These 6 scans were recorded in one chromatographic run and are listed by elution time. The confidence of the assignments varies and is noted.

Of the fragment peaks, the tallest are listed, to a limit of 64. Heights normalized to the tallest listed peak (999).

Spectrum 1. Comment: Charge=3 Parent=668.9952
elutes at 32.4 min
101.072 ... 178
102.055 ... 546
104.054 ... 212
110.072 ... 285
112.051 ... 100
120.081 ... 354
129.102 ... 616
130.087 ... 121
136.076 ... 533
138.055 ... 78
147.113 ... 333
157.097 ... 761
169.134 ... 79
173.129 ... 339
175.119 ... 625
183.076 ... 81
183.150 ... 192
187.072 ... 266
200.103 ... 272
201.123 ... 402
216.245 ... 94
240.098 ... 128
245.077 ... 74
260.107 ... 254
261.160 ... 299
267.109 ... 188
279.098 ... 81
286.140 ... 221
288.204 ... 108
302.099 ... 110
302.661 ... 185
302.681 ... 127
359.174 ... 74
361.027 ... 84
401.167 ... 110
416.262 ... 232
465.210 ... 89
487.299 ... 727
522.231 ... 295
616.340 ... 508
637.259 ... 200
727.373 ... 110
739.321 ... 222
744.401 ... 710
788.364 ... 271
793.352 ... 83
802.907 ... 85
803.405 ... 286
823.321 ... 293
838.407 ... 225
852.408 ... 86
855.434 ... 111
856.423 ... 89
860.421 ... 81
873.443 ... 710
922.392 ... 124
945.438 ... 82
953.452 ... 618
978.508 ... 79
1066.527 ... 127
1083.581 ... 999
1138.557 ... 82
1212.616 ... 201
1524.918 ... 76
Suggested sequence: no peptide assigned

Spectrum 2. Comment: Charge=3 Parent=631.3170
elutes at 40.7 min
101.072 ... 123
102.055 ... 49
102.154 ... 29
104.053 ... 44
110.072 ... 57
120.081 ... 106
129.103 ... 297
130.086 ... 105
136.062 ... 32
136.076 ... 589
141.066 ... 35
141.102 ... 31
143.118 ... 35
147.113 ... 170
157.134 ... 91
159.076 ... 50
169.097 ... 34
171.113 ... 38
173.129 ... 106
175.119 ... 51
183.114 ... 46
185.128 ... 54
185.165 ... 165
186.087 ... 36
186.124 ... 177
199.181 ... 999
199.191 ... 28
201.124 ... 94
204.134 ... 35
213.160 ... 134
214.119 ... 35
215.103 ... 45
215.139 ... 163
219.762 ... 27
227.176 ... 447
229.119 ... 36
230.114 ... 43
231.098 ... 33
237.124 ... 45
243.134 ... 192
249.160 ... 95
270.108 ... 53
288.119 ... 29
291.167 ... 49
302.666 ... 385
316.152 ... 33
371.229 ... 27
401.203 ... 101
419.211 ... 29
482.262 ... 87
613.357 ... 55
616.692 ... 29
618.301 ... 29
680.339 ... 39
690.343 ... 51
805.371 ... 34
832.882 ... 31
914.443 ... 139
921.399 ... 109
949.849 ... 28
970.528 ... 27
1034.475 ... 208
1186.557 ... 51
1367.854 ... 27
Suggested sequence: IIVDTYGGSAPHGGGAFSGK via the M+1 peak
Match probability: 90%
Alternative assignments: none in contention
Peak identities: 110.072 is imm(H); 120.081 is imm(F); 129.103 is y1-H2O; 130.086 is y1-NH3; 136.076 is imm(Y); 141.066 is int SA-H2O; 141.102 is int AP-CO; 147.113 is y1; 159.076 is int SA; 169.097 is int AP; 185.165 is int IV-CO; 186.087 is int GGA; 186.124 is y2-H2O; 199.181 is a2; 204.134 is y2; 213.160 is int IV; 215.103 is int VD; 227.176 is b2; 291.167 is y3; 316.152 is int VDT; 680.339 is y8; 832.882 is y18^2; 914.443 is y10; 1186.557 is y14

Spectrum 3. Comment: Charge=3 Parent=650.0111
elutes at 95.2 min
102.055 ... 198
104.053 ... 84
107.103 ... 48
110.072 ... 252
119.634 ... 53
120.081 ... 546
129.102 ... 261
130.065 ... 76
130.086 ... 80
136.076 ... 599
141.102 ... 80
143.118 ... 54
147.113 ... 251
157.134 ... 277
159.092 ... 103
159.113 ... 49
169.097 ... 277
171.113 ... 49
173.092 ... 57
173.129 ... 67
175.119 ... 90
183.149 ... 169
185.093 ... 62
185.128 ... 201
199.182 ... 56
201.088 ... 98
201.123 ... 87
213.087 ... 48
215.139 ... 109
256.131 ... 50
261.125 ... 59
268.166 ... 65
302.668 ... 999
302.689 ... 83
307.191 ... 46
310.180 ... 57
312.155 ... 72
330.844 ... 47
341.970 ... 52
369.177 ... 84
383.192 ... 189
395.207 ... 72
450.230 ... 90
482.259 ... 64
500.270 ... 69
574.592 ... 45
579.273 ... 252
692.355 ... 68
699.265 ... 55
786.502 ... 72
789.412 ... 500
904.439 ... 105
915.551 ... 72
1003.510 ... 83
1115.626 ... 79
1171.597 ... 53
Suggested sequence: ISELGIYPAVDPLESTSR via the M+1 peak
Match probability: 99%
Alternative assignments: none in contention
Peak identities: 102.055 is imm(E); 136.076 is imm(Y); 173.129 is a2; 175.119 is y1; 201.123 is b2; 268.166 is int PAV; 312.155 is b3-H2O; 383.192 is int PAVD; 395.207 is y7^2; 450.230 is y4; 482.259 is b5-H2O; 500.270 is b5; 579.273 is y5; 692.355 is y6; 789.412 is y7; 904.439 is y8; 1003.510 is y9; 1171.597 is y11

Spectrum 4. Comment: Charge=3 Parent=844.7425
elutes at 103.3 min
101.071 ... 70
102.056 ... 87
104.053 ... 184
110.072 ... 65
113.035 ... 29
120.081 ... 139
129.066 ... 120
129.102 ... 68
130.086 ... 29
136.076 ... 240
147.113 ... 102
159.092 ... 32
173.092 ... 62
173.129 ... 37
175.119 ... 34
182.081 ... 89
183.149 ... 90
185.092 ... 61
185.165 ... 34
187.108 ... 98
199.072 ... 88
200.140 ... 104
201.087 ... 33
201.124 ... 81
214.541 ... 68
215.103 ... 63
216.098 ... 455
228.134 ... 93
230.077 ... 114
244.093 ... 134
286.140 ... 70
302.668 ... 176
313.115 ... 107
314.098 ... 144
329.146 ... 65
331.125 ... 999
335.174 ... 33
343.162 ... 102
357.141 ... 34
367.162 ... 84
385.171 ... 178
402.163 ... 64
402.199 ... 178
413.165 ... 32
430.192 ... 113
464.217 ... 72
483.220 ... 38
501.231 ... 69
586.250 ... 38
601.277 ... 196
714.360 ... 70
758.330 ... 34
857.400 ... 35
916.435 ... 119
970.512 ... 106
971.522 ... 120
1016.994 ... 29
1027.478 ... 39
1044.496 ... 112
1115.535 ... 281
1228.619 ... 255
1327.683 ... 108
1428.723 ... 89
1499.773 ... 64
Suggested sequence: TNDVAGDGTTTATVLAQAMIHEGMK
Match probability: 75%
Alternative assignments: none in contention
Peak identities: 101.071 is imm(Q); 102.056 is imm(E); 104.053 is imm(M); 110.072 is imm(H); 129.066 is int AG; 129.102 is y1-H2O; 130.086 is y1-NH3; 147.113 is y1; 173.092 is int TA; 173.129 is int TV-CO; 187.108 is int DV-CO; 199.072 is b2-NH3; 201.124 is int TV; 215.103 is int DV; 216.098 is b2; 228.134 is int VAG; 230.077 is int ND; 244.093 is int AGD; 286.140 is int DVA; 313.115 is b3-H2O; 314.098 is b3-NH3; 329.146 is int NDV; 331.125 is b3; 335.174 is y3; 343.162 is int DVAG; 402.199 is a4; 413.165 is b4-NH3; 430.192 is b4; 464.217 is y4; 483.220 is b5-H2O; 501.231 is b5; 601.277 is y5; 714.360 is y6; 916.435 is y8; 1027.478 is y9-NH3; 1044.496 is y9; 1115.535 is y10; 1228.619 is y11; 1327.683 is y12; 1428.723 is y13; 1499.773 is y14

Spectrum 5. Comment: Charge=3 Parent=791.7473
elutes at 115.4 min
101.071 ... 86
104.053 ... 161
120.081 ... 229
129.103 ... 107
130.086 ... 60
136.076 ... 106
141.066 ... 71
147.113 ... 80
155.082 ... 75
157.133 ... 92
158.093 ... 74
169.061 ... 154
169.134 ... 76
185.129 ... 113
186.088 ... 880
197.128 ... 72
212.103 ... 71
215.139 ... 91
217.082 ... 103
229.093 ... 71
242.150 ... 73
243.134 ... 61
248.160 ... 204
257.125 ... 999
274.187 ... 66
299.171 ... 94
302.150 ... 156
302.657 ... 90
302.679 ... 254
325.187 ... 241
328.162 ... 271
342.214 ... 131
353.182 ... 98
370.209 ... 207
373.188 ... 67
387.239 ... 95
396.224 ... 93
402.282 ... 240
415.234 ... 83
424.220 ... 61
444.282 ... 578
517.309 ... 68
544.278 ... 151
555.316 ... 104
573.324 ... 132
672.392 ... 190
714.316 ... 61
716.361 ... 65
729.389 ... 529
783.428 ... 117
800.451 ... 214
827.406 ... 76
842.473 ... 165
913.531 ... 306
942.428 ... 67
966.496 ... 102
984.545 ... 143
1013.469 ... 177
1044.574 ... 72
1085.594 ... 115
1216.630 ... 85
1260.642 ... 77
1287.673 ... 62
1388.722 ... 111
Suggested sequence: ANAIAPGFIETAMTAALPDDVRK via the M+1 peak
Match probability: 99%
Alternative assignments: none in contention
Peak identities: 104.053 is imm(M); 120.081 is imm(F); 129.103 is y1-H2O; 130.086 is y1-NH3; 147.113 is y1; 155.082 is int PG; 157.133 is int AI-CO; 158.093 is a2; 169.061 is b2-NH3; 185.129 is int AI; 186.088 is b2; 215.139 is int IE-CO; 243.134 is int IE; 257.125 is b3; 299.171 is int NAI; 302.150 is int PGF; 342.214 is a4; 353.182 is b4-NH3; 370.209 is b4; 373.188 is int APGF; 402.282 is y3; 415.234 is int PGFI; 424.220 is b5-NH3; 517.309 is y4; 544.278 is int PGFIE; 729.389 is y6; 842.473 is y7; 966.496 is y18^2; 984.545 is y9; 1085.594 is y10; 1216.630 is y11; 1287.673 is y12; 1388.722 is y13

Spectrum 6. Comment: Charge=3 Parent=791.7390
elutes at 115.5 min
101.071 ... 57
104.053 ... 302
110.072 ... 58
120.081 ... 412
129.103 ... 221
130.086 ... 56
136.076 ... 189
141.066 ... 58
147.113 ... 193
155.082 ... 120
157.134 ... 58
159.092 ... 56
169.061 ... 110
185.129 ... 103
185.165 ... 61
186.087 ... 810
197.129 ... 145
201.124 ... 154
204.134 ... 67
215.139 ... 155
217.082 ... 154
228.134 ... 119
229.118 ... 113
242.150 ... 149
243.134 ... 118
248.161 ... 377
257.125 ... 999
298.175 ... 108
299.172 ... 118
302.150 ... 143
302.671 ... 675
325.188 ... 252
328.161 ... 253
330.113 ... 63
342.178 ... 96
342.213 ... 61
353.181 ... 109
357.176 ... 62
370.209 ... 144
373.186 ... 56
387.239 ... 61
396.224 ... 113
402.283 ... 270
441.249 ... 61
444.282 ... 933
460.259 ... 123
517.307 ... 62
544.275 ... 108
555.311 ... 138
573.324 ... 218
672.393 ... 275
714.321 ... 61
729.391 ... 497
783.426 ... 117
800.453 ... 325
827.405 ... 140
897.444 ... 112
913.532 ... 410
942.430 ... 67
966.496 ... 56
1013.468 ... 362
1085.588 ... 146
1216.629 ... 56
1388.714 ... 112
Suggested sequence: ANAIAPGFIETAMTAALPDDVRK via the M+1 peak
Match probability: 80%
Alternative assignments: none in contention
Peak identities: 104.053 is imm(M); 120.081 is imm(F); 129.103 is y1-H2O; 130.086 is y1-NH3; 147.113 is y1; 169.061 is b2-NH3; 186.087 is b2; 257.125 is b3; 299.172 is int NAI; 302.150 is int PGF; 342.213 is a4; 353.181 is b4-NH3; 370.209 is b4; 373.186 is int APGF; 402.283 is y3; 441.249 is b5; 517.307 is y4; 544.275 is int PGFIE; 729.391 is y6; 966.496 is y18^2; 1085.588 is y10; 1216.629 is y11

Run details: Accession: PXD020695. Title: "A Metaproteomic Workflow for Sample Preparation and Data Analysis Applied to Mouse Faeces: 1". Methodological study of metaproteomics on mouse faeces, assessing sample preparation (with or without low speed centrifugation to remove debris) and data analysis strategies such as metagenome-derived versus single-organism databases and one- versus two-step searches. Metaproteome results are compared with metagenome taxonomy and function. Experimental condition: organism: mouse gut metagenome; material: faeces. Protease for the digest: trypsin. Peptides were fragmented with HCD and the spectra were recorded on Q Exactive HF.